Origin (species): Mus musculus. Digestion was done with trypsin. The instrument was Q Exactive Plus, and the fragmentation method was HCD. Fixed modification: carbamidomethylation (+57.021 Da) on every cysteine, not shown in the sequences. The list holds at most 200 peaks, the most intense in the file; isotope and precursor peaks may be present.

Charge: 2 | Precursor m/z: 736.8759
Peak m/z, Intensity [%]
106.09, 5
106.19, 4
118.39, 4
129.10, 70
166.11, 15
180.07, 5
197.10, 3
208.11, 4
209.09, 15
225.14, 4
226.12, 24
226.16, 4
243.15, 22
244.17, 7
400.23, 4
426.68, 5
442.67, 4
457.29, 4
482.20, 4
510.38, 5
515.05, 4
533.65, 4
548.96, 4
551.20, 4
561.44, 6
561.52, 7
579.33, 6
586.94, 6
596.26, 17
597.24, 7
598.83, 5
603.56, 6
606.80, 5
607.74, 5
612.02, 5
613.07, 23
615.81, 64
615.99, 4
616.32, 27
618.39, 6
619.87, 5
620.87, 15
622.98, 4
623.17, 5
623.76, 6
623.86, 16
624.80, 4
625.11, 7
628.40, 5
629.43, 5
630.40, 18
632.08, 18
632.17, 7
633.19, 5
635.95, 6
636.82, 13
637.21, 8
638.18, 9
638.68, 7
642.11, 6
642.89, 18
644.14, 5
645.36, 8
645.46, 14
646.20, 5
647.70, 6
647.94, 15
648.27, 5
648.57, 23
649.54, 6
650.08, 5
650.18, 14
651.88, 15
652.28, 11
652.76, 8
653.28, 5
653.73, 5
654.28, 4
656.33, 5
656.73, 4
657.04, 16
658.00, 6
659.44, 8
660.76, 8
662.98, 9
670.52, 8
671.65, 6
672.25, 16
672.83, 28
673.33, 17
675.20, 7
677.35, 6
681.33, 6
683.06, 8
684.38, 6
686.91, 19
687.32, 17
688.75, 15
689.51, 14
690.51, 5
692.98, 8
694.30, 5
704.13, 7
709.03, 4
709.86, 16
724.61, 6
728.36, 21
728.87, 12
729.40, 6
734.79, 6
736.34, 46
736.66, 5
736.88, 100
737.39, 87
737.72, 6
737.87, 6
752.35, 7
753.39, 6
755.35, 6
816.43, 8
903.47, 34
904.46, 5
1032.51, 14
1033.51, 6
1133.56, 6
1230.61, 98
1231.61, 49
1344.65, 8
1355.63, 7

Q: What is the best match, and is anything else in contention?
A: {"KNPTESSGNTGRPK": "99%"}

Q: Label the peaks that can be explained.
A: prec²⁺ (736.88), y12 (1230.61), prec²⁺ M+1 (737.39), y1-H2O (129.10), y12²⁺ (615.81), y12 M+1 (1231.61), y9 (903.47), y13²⁺ (672.83), b2-NH3 (226.12), b2 (243.15), prec-NH3²⁺ (728.36), y13²⁺ M+1 (673.33), y10 (1032.51), prec-NH3²⁺ M+1 (728.87), y13 (1344.65), y8 (816.43), y2 (244.17), y11 (1133.56), y10 M+1 (1033.51), y7 (729.40), y9 M+1 (904.46), y12-H2O²⁺ (606.80), b2-H2O (225.14), y2-H2O (226.16), y4 (457.29)

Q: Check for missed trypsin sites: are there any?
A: Number missed: 1, directly after K1.

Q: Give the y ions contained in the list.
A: y2, y4, y7, y8, y9, y10, y11, y12 and y13.